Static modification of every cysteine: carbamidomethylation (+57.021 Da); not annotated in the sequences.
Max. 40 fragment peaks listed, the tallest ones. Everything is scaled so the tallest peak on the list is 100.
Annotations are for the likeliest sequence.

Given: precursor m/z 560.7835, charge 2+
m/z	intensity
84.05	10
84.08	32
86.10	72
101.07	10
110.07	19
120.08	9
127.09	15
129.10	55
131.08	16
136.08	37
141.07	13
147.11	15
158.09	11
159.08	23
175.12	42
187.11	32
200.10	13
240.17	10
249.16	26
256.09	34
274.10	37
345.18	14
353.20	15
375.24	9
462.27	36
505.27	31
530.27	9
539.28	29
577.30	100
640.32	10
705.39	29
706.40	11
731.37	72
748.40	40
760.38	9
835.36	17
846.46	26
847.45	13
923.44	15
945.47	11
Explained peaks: 175.12 [y1 +R]; 375.24 [y3 +SL]; 462.27 [y4 +S]; 577.30 [y5 +D]; 748.40 [y6 +K[+43.0058]]; 159.08 [b2 +AS]; 274.10 [b3 +D]; 158.09 [y1-NH3]; 731.37 [y6-NH3]; 945.47 [y8-NH3]; 141.07 [b2-H2O]; 256.09 [b3-H2O]; 131.08 [a2]; 86.10 [imm(L/I)]
Leading candidate: ASDVK[+43.0058]DSSLR (confidence 0.90)
Chemical formula: C44H77N15O19
Intensity explained: 50%
Cleavages seen: 7 of 9
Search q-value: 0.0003
Order not fixed by the main ion series: A1-S2, S8-L9

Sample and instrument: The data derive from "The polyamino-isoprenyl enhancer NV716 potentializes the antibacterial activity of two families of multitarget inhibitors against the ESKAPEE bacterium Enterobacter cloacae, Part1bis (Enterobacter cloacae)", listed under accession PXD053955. The sample derives from Enterobacter cloacae. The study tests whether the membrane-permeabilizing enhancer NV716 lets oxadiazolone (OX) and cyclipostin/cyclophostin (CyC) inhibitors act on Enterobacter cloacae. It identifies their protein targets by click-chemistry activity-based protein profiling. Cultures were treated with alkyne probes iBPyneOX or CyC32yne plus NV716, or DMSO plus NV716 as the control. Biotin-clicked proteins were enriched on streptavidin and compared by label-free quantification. Experimental condition: strain: ATCC 23355; material: cell lysate; extract: streptavidin enrichment of click-labelled proteins. enzyme=trypsin. Acquisition was done on Q Exactive Plus. Where isotope peaks gave a fragment's charge, it was converted to its singly charged m/z.